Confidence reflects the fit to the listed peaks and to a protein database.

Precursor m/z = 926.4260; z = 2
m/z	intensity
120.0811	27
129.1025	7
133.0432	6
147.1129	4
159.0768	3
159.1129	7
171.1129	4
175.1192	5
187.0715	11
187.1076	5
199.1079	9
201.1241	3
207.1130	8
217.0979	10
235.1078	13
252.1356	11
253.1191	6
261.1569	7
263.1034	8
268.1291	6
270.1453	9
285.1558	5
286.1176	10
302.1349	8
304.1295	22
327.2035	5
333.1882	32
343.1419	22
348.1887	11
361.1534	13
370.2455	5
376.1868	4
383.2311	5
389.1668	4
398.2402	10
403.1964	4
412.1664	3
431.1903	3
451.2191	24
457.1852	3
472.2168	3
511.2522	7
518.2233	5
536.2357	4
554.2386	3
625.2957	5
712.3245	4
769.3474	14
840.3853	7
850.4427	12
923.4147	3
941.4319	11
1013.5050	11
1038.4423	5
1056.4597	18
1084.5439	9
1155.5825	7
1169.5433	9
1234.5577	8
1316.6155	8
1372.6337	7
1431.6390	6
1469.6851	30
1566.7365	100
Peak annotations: 120.0811 [imm. F], 129.1025 [y1-H2O], 147.1129 [y1], 207.1130 [a2], 217.0979 [b2-H2O], 235.1078 [b2], 261.1569 [y2], 302.1349 [int. SVD], 304.1295 [b3-H2O], 348.1887 [y3], 376.1868 [int. DFI], 389.1668 [int. SSVD], 403.1964 [b4-H2O], 511.2522 [y4], 518.2233 [b5-H2O], 536.2357 [b5], 625.2957 [y5], 712.3245 [y6], 769.3474 [y7], 840.3853 [y8], 923.4147 [y9-H2O], 941.4319 [y9], 1038.4423 [y10-H2O], 1056.4597 [y10], 1169.5433 [y11], 1316.6155 [y12], 1431.6390 [y13]
Match: FSSVDFIDTAGSNYSNK
How sure: 99%
Modifications: none
Chemical formula: C81H118N20O30
Matched intensity: 36%
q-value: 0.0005
Observed mass: 1850.837 Da

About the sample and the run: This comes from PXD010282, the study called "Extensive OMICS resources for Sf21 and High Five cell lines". Species listed for the study: Spodoptera frugiperda and Trichoplusia ni. enzyme=trypsin. Fragment peaks have been charge-reduced to 1+ wherever their charge could be determined.